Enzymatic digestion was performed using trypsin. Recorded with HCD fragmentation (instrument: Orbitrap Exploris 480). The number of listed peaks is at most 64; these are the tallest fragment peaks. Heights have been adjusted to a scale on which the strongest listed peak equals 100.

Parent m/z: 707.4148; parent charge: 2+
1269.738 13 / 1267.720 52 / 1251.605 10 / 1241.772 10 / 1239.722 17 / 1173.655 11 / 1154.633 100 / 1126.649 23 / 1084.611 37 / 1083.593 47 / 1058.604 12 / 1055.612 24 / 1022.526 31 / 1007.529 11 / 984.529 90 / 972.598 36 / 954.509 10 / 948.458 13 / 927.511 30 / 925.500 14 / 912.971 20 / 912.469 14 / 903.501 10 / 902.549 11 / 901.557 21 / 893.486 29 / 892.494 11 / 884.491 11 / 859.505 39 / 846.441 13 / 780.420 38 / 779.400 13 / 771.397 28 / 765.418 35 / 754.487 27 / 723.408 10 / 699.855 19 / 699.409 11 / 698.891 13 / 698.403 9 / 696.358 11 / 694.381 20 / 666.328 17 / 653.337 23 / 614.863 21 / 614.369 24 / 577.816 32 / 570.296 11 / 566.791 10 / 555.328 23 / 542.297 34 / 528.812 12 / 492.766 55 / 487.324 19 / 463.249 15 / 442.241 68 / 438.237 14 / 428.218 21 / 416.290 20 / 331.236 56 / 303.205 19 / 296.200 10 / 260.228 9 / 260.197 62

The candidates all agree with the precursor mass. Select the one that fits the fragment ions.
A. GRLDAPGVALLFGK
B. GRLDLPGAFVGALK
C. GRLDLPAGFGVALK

Answer: C
The number of matched b and y ions is 4 for A, 13 for B and 16 for C.

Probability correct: 99%
Ion assignments: {"b12": 1154.63, "b10": 984.53, "b4": 442.24, "y2": 260.20, "y3": 331.24, "b10++": 492.77, "b13": 1267.72, "b11": 1083.59, "y9": 859.51, "y10": 972.60, "b11++": 542.30, "b12++": 577.82, "b9": 927.51, "b5": 555.33, "y5": 487.32, "a13": 1239.72, "precursor-NH3++": 698.89, "b7": 723.41, "precursor-H2O++": 698.40}